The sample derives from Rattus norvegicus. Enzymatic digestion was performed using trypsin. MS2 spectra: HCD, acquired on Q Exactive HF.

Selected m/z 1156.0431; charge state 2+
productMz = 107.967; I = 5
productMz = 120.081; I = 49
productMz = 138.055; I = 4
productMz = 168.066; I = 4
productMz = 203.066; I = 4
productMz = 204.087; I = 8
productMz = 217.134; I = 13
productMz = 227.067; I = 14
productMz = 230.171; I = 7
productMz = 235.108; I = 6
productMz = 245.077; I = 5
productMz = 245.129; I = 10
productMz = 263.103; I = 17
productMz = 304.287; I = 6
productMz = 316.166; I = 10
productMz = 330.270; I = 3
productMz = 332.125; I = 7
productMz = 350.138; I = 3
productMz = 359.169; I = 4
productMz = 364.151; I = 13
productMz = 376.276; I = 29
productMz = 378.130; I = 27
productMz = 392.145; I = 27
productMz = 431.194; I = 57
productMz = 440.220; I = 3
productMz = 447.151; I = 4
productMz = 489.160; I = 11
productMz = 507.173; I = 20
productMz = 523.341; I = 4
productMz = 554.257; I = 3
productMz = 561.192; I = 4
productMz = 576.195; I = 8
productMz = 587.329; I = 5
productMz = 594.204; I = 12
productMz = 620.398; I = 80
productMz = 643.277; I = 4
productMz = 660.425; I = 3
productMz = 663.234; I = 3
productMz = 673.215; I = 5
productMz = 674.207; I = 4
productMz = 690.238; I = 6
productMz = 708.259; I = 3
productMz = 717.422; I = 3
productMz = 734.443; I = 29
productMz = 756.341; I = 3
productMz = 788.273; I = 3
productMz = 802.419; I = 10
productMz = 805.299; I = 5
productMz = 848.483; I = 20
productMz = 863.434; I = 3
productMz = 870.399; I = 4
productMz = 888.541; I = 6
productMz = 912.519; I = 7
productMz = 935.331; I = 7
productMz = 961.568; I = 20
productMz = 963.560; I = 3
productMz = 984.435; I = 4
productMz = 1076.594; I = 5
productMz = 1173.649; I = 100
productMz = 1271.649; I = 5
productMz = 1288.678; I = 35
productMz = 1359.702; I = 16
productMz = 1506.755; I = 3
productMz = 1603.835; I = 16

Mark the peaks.
376.276 = y1; 523.341 = y2; 620.398 = y3; 734.443 = y4; 848.483 = y5; 961.568 = y6; 1076.594 = y7; 1173.649 = y8; 1288.678 = y9; 1359.702 = y10; 1603.835 = y12; 802.419 = y12²⁺; 245.077 = b2; 392.145 = b3; 507.173 = b4; 594.204 = b5; 805.299 = b7; 1271.649 = y9-NH3; 227.067 = b2-H2O; 489.160 = b4-H2O; 576.195 = b5-H2O; 690.238 = b6-H2O; 788.273 = b7-NH3; 364.151 = a3; 203.066 = DS internal; 217.134 = PF-CO internal; 235.108 = DF-CO internal; 245.129 = PF internal; 263.103 = DF internal; 316.166 = PFA internal; 359.169 = NPF internal; 378.130 = DFD internal; 431.194 = PFAD internal; 554.257 = PDLNN internal; 643.277 = PFADPD internal; 120.081 = imm. F; 230.171 = intact tag

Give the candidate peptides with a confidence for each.
(+42.01)-SDFDSNPFADPDLNNPFK(+229.16) [firm]

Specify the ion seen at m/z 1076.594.
m/z: 1076.594 | Ion: y7 | Description: the last 7 residues (DLNNPFK), charge 1+

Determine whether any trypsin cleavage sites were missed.
No missed sites.